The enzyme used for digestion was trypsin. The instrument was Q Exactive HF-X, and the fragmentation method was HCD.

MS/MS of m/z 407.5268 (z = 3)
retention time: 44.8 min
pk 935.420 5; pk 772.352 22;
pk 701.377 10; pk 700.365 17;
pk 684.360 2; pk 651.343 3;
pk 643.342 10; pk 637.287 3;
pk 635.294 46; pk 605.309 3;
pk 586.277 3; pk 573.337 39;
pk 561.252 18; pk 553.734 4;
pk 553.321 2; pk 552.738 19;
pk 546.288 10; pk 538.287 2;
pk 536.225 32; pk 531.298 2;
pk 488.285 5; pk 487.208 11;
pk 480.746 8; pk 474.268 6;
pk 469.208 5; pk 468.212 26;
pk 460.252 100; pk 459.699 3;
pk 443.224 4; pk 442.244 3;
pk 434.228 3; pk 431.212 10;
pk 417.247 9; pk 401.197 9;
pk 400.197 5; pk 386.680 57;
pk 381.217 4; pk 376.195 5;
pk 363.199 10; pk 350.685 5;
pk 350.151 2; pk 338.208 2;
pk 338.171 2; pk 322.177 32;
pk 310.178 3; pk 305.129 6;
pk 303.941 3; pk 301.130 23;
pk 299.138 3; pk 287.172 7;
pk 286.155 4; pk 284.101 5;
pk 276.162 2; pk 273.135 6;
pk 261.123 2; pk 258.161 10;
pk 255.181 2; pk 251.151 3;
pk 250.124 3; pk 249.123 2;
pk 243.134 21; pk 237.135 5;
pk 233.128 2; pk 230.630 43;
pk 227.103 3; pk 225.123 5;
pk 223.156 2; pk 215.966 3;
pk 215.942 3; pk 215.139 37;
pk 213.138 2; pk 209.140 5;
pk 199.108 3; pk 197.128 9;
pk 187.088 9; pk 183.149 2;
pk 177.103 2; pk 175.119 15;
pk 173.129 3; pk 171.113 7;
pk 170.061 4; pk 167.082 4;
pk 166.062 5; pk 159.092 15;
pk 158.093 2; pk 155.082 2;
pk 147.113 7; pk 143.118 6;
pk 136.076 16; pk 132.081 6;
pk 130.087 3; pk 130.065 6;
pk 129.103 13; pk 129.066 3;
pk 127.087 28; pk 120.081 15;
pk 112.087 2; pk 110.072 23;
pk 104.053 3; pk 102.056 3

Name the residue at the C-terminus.
R, arginine.

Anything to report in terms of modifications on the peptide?
Yes: carbamidomethylation on C6.

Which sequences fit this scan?
VWYHVC[+57.0215]SNR, 99%

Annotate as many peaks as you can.
110.072 imm. H, 112.087 imm. R-NH3, 136.076 imm. Y, 158.093 y1-NH3, 159.092 imm. W, 175.119 y1, 258.161 a2, 286.155 b2, 376.195 y3, 386.680 y6++, 400.197 internal YHV, 431.212 b3-H2O, 459.699 y7-NH3++, 468.212 y7++, 487.208 internal WYH, 536.225 y4, 552.738 y8-NH3++, 561.252 y8++, 586.277 b4, 635.294 y5, 772.352 y6, 935.420 y7
Likely interfering peptide: LGPEIER/2 at m/z 407.23, with 171.113 b2, 417.247 y3, 546.288 y4, 643.342 y5, 700.365 y6